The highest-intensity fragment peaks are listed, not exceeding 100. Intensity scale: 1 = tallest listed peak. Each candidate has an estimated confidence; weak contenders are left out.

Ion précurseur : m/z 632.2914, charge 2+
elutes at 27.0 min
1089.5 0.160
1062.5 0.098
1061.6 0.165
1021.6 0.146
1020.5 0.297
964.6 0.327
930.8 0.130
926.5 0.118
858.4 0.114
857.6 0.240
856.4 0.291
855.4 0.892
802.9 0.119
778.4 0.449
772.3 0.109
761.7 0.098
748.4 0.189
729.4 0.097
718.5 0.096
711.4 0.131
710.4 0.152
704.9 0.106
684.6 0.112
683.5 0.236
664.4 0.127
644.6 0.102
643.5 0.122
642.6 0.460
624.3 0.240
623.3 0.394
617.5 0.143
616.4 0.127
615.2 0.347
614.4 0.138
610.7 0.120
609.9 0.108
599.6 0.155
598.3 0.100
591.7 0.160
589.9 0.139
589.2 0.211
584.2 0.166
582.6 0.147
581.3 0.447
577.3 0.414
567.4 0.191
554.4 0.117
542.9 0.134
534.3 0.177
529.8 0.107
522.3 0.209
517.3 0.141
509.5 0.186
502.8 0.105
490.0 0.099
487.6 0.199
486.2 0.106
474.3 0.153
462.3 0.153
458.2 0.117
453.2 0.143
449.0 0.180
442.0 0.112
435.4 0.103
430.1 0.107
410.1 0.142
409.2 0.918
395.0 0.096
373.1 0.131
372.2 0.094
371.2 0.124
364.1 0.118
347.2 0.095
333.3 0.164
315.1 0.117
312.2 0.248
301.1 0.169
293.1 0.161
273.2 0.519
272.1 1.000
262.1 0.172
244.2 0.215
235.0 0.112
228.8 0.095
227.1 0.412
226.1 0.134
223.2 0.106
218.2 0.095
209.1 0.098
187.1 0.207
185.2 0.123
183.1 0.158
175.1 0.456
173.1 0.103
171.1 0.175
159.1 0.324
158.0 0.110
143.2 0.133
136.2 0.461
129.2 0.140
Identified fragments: 175.1 (y1) | 409.2 (y3) | 581.3 (y5) | 710.4 (y6) | 1020.5 (y8) | 244.2 (b2) | 554.4 (b4) | 855.4 (b7) | 926.5 (b8) | 1089.5 (b9) | 226.1 (b2-H2O) | 227.1 (b2-NH3) | 623.3 (p-H2O^2) | 136.2 (Imm-Y) | 410.1 (y3 iso1) | 856.4 (b7 iso1) | 1021.6 (y8 iso1)
Best candidate: SRYFEGDAYR (confidence 0.99)
Modifications: none; Explained intensity: 29%; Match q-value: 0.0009; From protein: Amidinotransferase (gatm, A0A1S1P0T0); Organism: Methylorubrum extorquens

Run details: Sample species: Methylorubrum extorquens PA1. Sample conditions: strain: PA1; material: bacterial cells. Proteins were subjected to digestion with trypsin. These are HCD spectra acquired on Orbitrap Fusion. Fragments were measured at unit resolution, so match them within 0.5 m/z.